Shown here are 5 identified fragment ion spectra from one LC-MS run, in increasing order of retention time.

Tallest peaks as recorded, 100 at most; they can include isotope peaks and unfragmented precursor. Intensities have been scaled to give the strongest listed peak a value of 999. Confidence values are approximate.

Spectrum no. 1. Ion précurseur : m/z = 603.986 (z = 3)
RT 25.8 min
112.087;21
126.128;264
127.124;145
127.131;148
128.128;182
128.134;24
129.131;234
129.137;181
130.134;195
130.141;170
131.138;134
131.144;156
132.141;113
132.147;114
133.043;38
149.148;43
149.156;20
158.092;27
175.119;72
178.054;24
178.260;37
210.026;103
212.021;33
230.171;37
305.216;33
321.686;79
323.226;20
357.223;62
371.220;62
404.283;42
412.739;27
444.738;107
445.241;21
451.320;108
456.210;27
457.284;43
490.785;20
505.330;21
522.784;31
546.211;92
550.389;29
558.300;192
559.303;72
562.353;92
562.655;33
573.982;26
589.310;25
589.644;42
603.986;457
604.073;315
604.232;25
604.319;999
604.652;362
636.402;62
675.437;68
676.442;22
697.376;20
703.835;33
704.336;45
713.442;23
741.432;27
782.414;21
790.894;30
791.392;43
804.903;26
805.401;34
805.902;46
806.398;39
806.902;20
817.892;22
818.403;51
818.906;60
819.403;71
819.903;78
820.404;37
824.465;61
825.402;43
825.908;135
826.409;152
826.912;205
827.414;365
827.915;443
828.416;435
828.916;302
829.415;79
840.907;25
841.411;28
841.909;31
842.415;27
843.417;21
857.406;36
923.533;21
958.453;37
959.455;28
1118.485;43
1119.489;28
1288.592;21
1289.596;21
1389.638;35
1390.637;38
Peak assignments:
112.087  imm. R-NH3
126.128  reporter
127.124  reporter
127.131  reporter
128.128  reporter
128.134  reporter
129.131  reporter
129.137  reporter
130.134  reporter
130.141  reporter
131.138  reporter
131.144  reporter
132.141  reporter
132.147  reporter
133.043  imm. C(cam)
158.092  y1-NH3+
175.119  y1+
305.216  cleaved tag
404.283  b1+
505.330  b2+
558.300  y6+
559.303  y6+ isotope
562.353  b3+
603.986  parent+++
675.437  b4+
676.442  b4+ isotope
697.376  y7-NH3+
703.835  y13++
704.336  y13++ isotope
857.406  y8-NH3+
958.453  y9-NH3+
959.455  y9-NH3+ isotope
1118.485  y10-NH3+
1119.489  y10-NH3+ isotope
1288.592  y12-NH3+
1289.596  y12-NH3+ isotope
1389.638  y13-NH3+
1390.637  y13-NH3+ isotope
Best match: [TMTpro]-VTGLC[Carbamidomethyl]TC[Carbamidomethyl]RPGATGR
Confidence in the match: very strong
Species: Mus musculus

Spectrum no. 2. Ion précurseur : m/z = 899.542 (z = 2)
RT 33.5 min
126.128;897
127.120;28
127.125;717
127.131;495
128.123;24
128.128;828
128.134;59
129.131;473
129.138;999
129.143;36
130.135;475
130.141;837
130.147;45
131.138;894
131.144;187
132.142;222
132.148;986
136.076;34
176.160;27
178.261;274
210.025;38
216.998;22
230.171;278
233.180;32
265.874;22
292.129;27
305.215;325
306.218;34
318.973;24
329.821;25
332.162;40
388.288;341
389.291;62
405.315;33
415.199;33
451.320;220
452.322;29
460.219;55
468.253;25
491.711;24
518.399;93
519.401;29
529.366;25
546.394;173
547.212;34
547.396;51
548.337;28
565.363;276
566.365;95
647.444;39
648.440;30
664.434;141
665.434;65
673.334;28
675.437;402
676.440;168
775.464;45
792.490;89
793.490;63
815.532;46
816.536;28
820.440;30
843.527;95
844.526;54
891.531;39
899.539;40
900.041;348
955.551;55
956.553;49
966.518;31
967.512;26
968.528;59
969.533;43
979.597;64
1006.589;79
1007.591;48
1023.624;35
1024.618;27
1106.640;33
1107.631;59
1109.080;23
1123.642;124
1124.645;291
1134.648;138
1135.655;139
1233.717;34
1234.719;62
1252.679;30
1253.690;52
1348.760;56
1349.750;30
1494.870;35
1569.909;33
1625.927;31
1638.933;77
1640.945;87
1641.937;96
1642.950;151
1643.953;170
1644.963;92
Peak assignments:
126.128  reporter
127.120  reporter
127.125  reporter
127.131  reporter
128.123  reporter
128.128  reporter
128.134  reporter
129.131  reporter
129.138  reporter
129.143  reporter
130.135  reporter
130.141  reporter
130.147  reporter
131.138  reporter
131.144  reporter
132.142  reporter
132.148  reporter
305.215  cleaved tag
306.218  cleaved tag isotope
451.320  y1+
452.322  y1+ isotope
548.337  y2-NH3+
565.363  y2+
566.365  y2+ isotope
647.444  a4+
664.434  y3+
665.434  y3+ isotope
675.437  b4+
676.440  b4+ isotope
899.539  parent++
1123.642  y8+
1134.648  b9+
1135.655  b9+ isotope
1233.717  b10+
Best match: [TMTpro]-IVASSAMGLVNK[TMTpro]
Confidence in the match: strong
Species: Mus musculus

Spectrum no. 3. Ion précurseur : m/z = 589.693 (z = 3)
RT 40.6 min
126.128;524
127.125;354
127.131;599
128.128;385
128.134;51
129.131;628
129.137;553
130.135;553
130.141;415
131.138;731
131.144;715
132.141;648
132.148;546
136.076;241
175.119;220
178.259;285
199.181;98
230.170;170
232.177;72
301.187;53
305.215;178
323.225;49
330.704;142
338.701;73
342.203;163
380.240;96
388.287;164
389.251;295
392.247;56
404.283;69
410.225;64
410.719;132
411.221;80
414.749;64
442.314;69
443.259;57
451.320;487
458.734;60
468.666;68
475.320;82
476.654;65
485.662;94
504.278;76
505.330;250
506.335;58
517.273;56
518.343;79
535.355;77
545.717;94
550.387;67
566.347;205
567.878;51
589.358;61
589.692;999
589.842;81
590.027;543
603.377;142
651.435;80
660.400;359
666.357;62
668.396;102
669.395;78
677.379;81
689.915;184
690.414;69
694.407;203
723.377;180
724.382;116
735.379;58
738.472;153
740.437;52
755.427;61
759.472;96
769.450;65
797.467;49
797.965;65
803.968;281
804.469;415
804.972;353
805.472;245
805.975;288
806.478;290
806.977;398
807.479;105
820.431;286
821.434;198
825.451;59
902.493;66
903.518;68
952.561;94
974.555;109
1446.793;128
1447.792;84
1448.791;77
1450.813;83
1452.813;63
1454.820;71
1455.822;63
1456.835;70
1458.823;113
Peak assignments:
126.128  reporter
127.125  reporter
127.131  reporter
128.128  reporter
128.134  reporter
129.131  reporter
129.137  reporter
130.135  reporter
130.141  reporter
131.138  reporter
131.144  reporter
132.141  reporter
132.148  reporter
175.119  y1+
305.215  cleaved tag
389.251  y3+
504.278  y4+
518.343  b4++
567.878  b5++
589.692  parent+++
590.027  parent+++ isotope
689.915  b7++
690.414  b7++ isotope
740.437  b8++
902.493  y8+
Best match: [TMTpro]-QK[TMTpro]GLVEDTLR
Confidence in the match: strong
Species: Mus musculus

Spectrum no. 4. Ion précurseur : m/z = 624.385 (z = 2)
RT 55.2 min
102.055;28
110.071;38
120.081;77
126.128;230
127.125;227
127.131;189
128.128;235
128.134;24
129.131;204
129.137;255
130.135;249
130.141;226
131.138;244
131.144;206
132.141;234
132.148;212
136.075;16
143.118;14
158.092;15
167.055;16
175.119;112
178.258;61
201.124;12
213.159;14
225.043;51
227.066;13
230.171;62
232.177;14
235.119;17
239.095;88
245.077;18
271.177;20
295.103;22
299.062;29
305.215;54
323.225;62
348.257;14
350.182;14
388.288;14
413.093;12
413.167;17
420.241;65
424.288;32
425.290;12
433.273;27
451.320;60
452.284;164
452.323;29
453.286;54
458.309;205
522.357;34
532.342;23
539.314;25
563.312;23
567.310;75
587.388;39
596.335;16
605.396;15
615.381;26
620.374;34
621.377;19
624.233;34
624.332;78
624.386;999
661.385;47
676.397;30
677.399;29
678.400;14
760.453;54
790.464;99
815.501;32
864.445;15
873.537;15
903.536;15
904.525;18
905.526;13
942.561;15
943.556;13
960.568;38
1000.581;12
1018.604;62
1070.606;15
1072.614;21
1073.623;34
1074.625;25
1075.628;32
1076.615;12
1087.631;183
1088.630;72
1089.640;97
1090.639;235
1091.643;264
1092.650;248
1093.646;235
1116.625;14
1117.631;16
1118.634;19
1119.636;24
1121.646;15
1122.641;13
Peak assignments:
102.055  imm. E
126.128  reporter
127.125  reporter
127.131  reporter
128.128  reporter
128.134  reporter
129.131  reporter
129.137  reporter
130.135  reporter
130.141  reporter
131.138  reporter
131.144  reporter
132.141  reporter
132.148  reporter
158.092  y1-NH3+
175.119  y1+
271.177  y2-NH3+
305.215  cleaved tag
433.273  b1+
532.342  b2+
587.388  y5+
615.381  parent-H2O++
624.386  parent++
661.385  b3+
760.453  b4+
815.501  y7+
873.537  b5+
942.561  b6-H2O+
943.556  b6-H2O+ isotope
960.568  b6+
Best match: [TMTpro]-QVEVLSLR
Confidence in the match: strong
Species: Mus musculus

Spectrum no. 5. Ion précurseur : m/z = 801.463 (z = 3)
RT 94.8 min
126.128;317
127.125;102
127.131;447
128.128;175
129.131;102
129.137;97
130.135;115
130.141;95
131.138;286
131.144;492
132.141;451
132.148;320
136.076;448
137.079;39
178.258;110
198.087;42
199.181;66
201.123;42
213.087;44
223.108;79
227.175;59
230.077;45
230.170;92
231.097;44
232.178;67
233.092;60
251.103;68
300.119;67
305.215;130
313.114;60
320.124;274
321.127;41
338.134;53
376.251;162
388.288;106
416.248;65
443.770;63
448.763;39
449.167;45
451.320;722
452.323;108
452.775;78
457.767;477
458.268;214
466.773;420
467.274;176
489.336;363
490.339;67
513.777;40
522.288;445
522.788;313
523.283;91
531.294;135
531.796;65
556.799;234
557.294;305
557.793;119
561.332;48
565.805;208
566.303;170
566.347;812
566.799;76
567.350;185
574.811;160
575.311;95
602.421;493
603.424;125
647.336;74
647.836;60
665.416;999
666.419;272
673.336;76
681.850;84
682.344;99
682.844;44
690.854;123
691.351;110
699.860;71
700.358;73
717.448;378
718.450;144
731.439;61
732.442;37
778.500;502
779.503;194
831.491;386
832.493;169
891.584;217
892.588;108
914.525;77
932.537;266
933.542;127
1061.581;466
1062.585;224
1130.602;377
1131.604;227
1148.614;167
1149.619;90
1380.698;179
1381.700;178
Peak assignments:
126.128  reporter
127.125  reporter
127.131  reporter
128.128  reporter
129.131  reporter
129.137  reporter
130.135  reporter
130.141  reporter
131.138  reporter
131.144  reporter
132.141  reporter
132.148  reporter
136.076  imm. Y
137.079  imm. Y isotope
199.181  internal II-CO
201.123  internal SL
213.087  internal TE-H2O
223.108  internal SY-CO
227.175  internal II
230.077  internal DN
231.097  internal TE
233.092  internal SY-H2O
251.103  internal SY
305.215  cleaved tag
320.124  internal SYS-H2O
321.127  internal SYS-H2O isotope
338.134  internal SYS
376.251  b1+
451.320  y1+
452.323  y1+ isotope
489.336  b2+
490.339  b2+ isotope
566.347  y2+
567.350  y2+ isotope
602.421  b3+
603.424  b3+ isotope
665.416  y3+
666.419  y3+ isotope
717.448  b4+
718.450  b4+ isotope
778.500  y4+
779.503  y4+ isotope
831.491  b5+
832.493  b5+ isotope
891.584  y5+
892.588  y5+ isotope
914.525  b6-H2O+
932.537  b6+
933.542  b6+ isotope
1061.581  b7+
1062.585  b7+ isotope
1130.602  b8-H2O+
1131.604  b8-H2O+ isotope
1148.614  b8+
1149.619  b8+ isotope
1380.698  b10-H2O+
1381.700  b10-H2O+ isotope
Best match: [TMTpro]-AIIDNTESYSLLIVDK[TMTpro]
Confidence in the match: very strong
Species: Mus musculus

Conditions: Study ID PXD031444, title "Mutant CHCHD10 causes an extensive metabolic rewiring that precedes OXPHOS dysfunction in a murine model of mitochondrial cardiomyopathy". The sample analysed here came from Mus musculus. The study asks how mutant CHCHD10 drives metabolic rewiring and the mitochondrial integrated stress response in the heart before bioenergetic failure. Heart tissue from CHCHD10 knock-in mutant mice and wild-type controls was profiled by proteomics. Sample details: material: heart. Enzyme: trypsin. Mass spectrometer Orbitrap Fusion Lumos, fragmentation HCD.